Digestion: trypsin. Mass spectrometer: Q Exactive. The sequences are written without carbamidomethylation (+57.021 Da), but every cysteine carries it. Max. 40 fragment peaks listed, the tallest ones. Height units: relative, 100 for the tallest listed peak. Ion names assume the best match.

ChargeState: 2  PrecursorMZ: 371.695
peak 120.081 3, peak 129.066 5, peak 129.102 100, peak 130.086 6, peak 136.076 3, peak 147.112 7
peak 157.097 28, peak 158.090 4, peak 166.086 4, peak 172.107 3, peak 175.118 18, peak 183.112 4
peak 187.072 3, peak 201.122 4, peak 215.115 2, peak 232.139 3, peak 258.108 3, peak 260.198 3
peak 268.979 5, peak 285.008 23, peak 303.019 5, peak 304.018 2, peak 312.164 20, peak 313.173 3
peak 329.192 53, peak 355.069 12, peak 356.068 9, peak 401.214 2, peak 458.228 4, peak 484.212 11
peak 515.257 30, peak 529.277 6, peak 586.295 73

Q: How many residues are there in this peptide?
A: 8 residues long.

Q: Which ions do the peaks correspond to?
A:
mz,ion
175.12,y1 +R
232.14,y2 +G
329.19,y3 +P
458.23,y4 +E
515.26,y5 +G
586.30,y6 +A
157.10,b2 +GV
158.09,y1-NH3
215.12,y2-NH3
312.16,y3-NH3
129.10,a2
129.07,internal-AG
187.07,internal-GE
258.11,internal-AGE

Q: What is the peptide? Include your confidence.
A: GVAGEPGR (99%)

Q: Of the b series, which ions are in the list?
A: b2.

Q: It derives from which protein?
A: Collagen alpha-1(III) chain (Col3a1, P13941), residues 518 to 525.

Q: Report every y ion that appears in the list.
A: y1, y2, y3, y4, y5 and y6.

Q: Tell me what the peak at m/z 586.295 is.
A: The ion at m/z 586.295 is y6, corresponding to the last 6 residues (AGEPGR), charge 1+.